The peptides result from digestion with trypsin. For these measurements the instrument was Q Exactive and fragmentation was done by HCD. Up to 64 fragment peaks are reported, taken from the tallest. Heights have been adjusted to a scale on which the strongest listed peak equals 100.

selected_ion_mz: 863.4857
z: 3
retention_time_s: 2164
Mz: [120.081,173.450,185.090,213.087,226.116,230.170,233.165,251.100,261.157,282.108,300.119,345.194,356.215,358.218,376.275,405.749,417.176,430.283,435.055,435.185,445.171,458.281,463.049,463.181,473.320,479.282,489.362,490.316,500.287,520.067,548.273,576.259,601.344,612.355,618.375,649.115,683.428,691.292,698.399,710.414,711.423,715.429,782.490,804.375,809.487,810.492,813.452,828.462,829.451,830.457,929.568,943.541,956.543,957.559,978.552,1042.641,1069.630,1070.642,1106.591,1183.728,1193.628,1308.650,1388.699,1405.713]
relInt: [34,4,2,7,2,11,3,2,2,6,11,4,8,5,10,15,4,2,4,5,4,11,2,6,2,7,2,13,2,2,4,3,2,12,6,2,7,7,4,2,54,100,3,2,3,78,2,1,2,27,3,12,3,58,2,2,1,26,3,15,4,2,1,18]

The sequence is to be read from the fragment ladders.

Precursor: m/z 863.4857; charge: 3+; neutral mass: 2587.435 Da.

Beginning at water plus a proton (19.018), read the y ions from the C-terminus:
y1 376.275: +357.257 = K(+229.16)
y2 490.316: +114.041 = N
y3 618.375: +128.059 = Q
y4 715.429: +97.054 = P
y5 830.457: +115.028 = D
y6 943.541: +113.084 = L/I
y8 1193.628: +250.087 = possibly S + Y (order not shown)
y9 1308.650: +115.022 = D
y10 1405.713: +97.063 = P
Intact peptide (MH+) less the final y ion: 1182.73 = a gap, left open

b ladder (N-terminus first), start = proton (1.007):
b1 345.194: +344.187 = D with the terminal +229.16
b2 458.281: +113.087 = L/I
b4 612.355: +154.074 = possibly G + P (order not shown)
b5 711.423: +99.068 = V
b6 810.492: +99.069 = V
b7 957.559: +147.067 = F
b8 1070.642: +113.083 = L/I
b9 1183.728: +113.086 = L/I

Partial sequence: [+229.1629]-DL[154.074 Da]VVFLLPD[250.087 Da]LDPQNK[+229.1629]. L = Leu or Ile.

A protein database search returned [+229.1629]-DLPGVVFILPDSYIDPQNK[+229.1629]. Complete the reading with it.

PG accounts for the 154.074 gap (calc. 154.074).
SY accounts for the 250.087 gap (calc. 250.095).
The peptide's calculated mass is 2587.430 Da.

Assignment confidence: 99%
Peak identities: imm F 120.08 | internal PD-CO 185.09 | internal PD 213.09 | internal PQ 226.12 | cleaved tag 230.17 | internal SY 251.10 | internal PDS-H2O 282.11 | internal PDS 300.12 | b1 345.19 | y4^2 358.22 | y1 376.28 | a2 430.28 | b2 458.28 | internal PDSY 463.18 | y2 490.32 | internal PGVVF 500.29 | y3-NH3 601.34 | b4 612.36 | y3 618.38 | a5 683.43 | internal PDSYID 691.29 | y4-NH3 698.40 | b5 711.42 | y4 715.43 | b6 810.49 | y5 830.46 | a7 929.57 | y6 943.54 | b7 957.56 | a8 1042.64 | b8 1070.64 | b9 1183.73 | y8 1193.63 | y9 1308.65 | y10-NH3 1388.70 | y10 1405.71